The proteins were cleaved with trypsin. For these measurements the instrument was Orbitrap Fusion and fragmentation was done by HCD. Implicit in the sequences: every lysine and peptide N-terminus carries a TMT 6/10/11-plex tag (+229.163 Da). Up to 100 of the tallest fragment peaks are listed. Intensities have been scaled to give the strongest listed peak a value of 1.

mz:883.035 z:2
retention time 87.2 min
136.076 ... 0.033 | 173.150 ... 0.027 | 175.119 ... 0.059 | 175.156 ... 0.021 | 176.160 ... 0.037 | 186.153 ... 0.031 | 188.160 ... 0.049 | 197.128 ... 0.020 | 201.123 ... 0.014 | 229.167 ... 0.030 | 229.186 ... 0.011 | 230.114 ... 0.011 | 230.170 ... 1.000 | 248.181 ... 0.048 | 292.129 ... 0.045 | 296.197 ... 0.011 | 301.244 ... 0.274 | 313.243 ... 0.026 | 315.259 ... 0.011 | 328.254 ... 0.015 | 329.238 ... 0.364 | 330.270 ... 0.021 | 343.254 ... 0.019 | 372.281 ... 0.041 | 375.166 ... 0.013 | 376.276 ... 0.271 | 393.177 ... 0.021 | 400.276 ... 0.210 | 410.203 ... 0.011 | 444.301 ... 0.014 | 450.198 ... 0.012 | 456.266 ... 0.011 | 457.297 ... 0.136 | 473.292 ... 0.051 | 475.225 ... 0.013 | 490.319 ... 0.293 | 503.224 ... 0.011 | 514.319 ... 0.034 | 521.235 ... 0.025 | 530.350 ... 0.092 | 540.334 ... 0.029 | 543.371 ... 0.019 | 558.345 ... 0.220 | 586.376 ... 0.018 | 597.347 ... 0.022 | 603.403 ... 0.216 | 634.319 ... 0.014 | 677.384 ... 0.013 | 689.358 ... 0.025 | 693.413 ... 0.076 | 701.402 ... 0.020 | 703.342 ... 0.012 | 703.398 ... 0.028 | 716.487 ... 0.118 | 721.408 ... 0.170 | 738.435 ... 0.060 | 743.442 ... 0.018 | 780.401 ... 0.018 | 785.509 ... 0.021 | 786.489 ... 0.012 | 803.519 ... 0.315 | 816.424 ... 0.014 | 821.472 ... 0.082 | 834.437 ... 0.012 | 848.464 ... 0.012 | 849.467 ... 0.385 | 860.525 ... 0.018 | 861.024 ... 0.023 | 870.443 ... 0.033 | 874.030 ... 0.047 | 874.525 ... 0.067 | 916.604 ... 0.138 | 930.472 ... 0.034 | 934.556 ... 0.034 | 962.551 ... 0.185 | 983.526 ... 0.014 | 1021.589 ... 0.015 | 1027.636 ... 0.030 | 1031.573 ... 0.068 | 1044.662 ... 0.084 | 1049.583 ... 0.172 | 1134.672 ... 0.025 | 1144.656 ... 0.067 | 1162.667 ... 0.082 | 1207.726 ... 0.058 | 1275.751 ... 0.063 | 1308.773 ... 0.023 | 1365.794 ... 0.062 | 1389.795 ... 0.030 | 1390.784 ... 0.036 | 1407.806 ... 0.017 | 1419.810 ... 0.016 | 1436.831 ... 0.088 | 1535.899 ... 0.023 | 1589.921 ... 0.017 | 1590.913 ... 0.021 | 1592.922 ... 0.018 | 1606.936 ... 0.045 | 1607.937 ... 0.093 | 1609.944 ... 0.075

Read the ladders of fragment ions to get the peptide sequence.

Precursor m/z 883.035 at 2+ works out to 1764.055 Da neutral mass.

From a start of water plus a proton (19.018), the y ions read from the C-terminal end:
y1 376.276: +357.258 = K(+229.16)
y2 490.319: +114.043 = N
y3 603.403: +113.084 = L/I
y4 716.487: +113.084 = L/I
y5 803.519: +87.032 = S
y6 916.604: +113.085 = L/I
y7 1044.662: +128.058 = Q
y8 1207.726: +163.064 = Y
y9 1308.773: +101.047 = T
y10 1365.794: +57.021 = G
y11 1436.831: +71.037 = A
Delta mass, final y ion to intact peptide (MH+): 328.23 = V with the terminal +229.16

The b series goes from the N-terminus, and its starting value is a proton (1.007):
b1 329.238: +328.231 = V with the terminal +229.16
b2 400.276: +71.038 = A
b3 457.297: +57.021 = G
b4 558.345: +101.048 = T
b5 721.408: +163.063 = Y
b6 849.467: +128.059 = Q
b7 962.551: +113.084 = L/I
b8 1049.583: +87.032 = S
b9 1162.667: +113.084 = L/I
b10 1275.751: +113.084 = L/I
b11 1389.795: +114.044 = N
Mass difference, last b ion to MH+ minus H2O: 357.26 = K(+229.16)

The matched peptide reads VAGTYQISLLNK and has a calculated mass of 1764.055 Da. Caveat: nothing in these steps tells L from I.

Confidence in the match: 99%
Assigned peaks:
376.276,y1+
490.319,y2+
603.403,y3+
716.487,y4+
803.519,y5+
916.604,y6+
1044.662,y7+
1207.726,y8+
1308.773,y9+
1365.794,y10+
1436.831,y11+
329.238,b1+
400.276,b2+
457.297,b3+
558.345,b4+
721.408,b5+
849.467,b6+
962.551,b7+
1049.583,b8+
1162.667,b9+
1275.751,b10+
1389.795,b11+
473.292,y2-NH3+
586.376,y3-NH3+
785.509,y5-H2O+
786.489,y5-NH3+
1027.636,y7-NH3+
514.319,y7-NH3++
1419.810,y11-NH3+
540.334,b4-H2O+
703.398,b5-H2O+
1031.573,b8-H2O+
1144.656,b9-H2O+
301.244,a1+
372.281,a2+
530.350,a4+
693.413,a5+
821.472,a6+
934.556,a7+
1021.589,a8+
1134.672,a9+
874.030,precursor-H2O++
874.525,precursor-NH3++
201.123,int. IS
230.114,int. AGT
292.129,int. YQ
375.166,int. TYQ-H2O
393.177,int. TYQ
450.198,int. GTYQ
136.076,immonium Y
230.170,intact tag